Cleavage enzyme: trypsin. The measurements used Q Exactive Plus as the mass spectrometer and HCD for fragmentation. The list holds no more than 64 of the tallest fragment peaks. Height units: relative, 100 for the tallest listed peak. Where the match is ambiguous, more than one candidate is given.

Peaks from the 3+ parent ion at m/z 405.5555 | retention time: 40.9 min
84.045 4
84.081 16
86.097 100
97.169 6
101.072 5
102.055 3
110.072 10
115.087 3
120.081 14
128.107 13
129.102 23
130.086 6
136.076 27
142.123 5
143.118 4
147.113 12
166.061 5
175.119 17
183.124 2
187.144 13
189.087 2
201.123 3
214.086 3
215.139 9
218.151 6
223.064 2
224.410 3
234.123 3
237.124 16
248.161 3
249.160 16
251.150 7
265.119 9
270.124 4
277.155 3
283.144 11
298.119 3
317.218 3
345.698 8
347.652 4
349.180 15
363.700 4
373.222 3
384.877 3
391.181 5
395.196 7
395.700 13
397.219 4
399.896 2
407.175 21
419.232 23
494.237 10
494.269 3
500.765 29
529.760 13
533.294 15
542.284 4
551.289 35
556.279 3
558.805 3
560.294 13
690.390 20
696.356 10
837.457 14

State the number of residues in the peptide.
A total of 10 residues.

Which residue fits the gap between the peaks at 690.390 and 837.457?
The gap comes to 147.067. The residue that fits is phenylalanine (F), residue mass 147.068.

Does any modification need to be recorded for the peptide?
Negative.

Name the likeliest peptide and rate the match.
ITYFGSDKKR
Assignment confidence: 0.99

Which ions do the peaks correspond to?
y1+: 175.119
y6+: 690.390
y6++: 345.698
y7+: 837.457
y7++: 419.232
y8++: 500.765
y9++: 551.289
b2+: 215.139
y9-H2O++: 542.284
a2+: 187.144
internal-TY-CO: 237.124
internal-TY: 265.119
immonium K-NH3: 84.081
immonium L/I: 86.097
immonium F: 120.081
immonium Y: 136.076

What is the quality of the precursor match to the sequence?
Calculated m/z 405.5558 implies an error of -0.7 ppm.

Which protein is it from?
Probable DNA mismatch repair protein Msh6 (Msh6, Q9VUM0), residues 801 to 810.

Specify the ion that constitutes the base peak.
The peak at m/z 86.097 belongs to immonium L/I, i.e. the immonium ion of leucine or isoleucine.